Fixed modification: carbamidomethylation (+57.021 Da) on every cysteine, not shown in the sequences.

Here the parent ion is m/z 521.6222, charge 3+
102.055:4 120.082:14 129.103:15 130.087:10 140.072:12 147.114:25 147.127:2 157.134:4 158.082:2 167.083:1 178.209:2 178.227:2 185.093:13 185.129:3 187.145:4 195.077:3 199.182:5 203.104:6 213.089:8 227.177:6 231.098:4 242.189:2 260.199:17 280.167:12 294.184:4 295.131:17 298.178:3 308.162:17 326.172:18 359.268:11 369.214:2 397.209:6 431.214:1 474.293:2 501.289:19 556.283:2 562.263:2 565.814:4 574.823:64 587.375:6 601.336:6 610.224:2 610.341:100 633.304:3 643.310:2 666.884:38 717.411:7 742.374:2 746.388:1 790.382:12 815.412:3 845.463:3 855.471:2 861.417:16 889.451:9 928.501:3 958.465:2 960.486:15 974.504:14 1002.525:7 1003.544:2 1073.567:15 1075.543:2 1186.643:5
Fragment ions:
102.055,a1
120.082,F immonium
129.103,y1-H2O
130.087,y1-NH3
147.114,y1
157.134,int(LA-CO)
185.129,int(LA)
203.104,a2
213.089,b2-H2O
231.098,b2
242.189,y2-H2O
260.199,y2
326.172,b3-H2O
359.268,y3
397.209,b4-H2O
474.293,y4
501.289,y8++
562.263,int(FREE)
565.814,y9-H2O++
574.823,y9++
587.375,y5
601.336,y10-H2O++
610.341,y10++
666.884,y11++
717.411,y12++
845.463,y7
958.465,b8-H2O
Proposed peptide: ETLAFREELDVLK (confidence 99%)
Share of listed intensity explained: 64%; Cleavages seen: 11 of 12; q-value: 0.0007; Neutral mass: 1561.845 Da; Order not fixed by the main ion series: none

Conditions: Fragmentation: HCD; instrument: Orbitrap Fusion ETD. Material: synthetic peptides.